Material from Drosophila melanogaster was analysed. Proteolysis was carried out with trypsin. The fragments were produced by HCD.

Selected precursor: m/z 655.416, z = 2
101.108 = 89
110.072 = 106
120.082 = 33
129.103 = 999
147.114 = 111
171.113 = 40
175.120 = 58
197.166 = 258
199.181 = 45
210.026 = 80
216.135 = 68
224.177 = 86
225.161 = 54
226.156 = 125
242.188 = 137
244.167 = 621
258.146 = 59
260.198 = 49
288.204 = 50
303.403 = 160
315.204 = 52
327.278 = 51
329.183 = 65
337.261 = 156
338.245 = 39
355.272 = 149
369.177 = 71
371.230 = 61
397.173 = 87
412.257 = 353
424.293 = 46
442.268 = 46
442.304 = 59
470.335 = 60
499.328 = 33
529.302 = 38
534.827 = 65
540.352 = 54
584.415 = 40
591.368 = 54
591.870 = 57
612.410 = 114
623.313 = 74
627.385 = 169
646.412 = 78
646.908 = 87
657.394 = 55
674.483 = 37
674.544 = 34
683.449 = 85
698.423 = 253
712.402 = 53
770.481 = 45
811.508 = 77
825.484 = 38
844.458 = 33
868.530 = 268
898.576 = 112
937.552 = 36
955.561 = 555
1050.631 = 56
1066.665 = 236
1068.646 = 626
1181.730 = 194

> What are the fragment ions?
ion	m/z
y1 +K	147.114
y2 +P	244.167
y3 +A	315.204
y4 +P	412.257
y5 +K	540.352
y6 +S	627.385
y7 +A	698.423
y8 +L	811.508
y9 +G	868.530
y10 +S	955.561
y11 +L	1068.646
y11++	534.827
y12 +L	1181.730
y12++	591.368
b2 +KL	242.188
b3 +L	355.272
b4 +S	442.304
b5 +G	499.328
b6 +L	612.410
b7 +A	683.449
b8 +S	770.481
b9 +K	898.576
b11 +PA	1066.665
y1-H2O	129.103
y2-H2O	226.156
y10-H2O	937.552
y11-H2O	1050.631
b2-H2O	224.177
b2-NH3	225.161
b3-H2O	337.261
b3-NH3	338.245
b4-H2O	424.293
a1	101.108
a3	327.278
a6	584.415
precursor-H2O++	646.412
precursor-NH3++	646.908
int(GL)	171.113
int(SK)	216.135
int(LSG)	258.146
int(SGLA)	329.183
int(LLSG)	371.230
y12++ isotope	591.870

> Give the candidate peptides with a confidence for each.
  KLLSGLASKPAPK (prob. 0.99)